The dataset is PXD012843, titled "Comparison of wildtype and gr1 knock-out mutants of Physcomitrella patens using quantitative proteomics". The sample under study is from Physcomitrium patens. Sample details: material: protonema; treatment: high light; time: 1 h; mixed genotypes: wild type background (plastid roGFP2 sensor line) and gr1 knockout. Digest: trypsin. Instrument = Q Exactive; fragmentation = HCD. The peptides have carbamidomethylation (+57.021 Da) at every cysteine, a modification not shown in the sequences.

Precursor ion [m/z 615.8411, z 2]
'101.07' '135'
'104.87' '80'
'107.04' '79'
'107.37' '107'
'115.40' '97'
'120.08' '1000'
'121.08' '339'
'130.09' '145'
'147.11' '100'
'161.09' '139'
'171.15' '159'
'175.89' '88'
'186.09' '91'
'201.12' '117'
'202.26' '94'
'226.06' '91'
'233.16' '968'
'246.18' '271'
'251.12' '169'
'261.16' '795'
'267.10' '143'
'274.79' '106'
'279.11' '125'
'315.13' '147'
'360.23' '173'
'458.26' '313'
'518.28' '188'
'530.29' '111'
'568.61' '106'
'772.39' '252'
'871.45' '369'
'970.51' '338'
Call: FLVVDQAPDVK [99%]
Molecular formula: C57H91N13O17; Monoisotopic mass: 1229.6656 Da; Bonds covered: 6 of 10; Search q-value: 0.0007; From protein: Uncharacterized protein (LOC112275284, A0A2K1IN82); Location: 73-83; Protein's organism: Physcomitrium patens; Neutral mass: 1229.668 Da; Residues whose order the peaks leave open: F1-L2, D5-A7, P8-D9
Identified fragments: Imm-Q = 101.07 | Imm-F = 120.08 | y1-17 = 130.09 | y1 = 147.11 | a2 = 233.16 | y2 = 246.18 | b2 = 261.16 | int. DQA = 315.13 | b3 = 360.23 | y4 = 458.26 | y7 = 772.39 | y8 = 871.45 | y9 = 970.51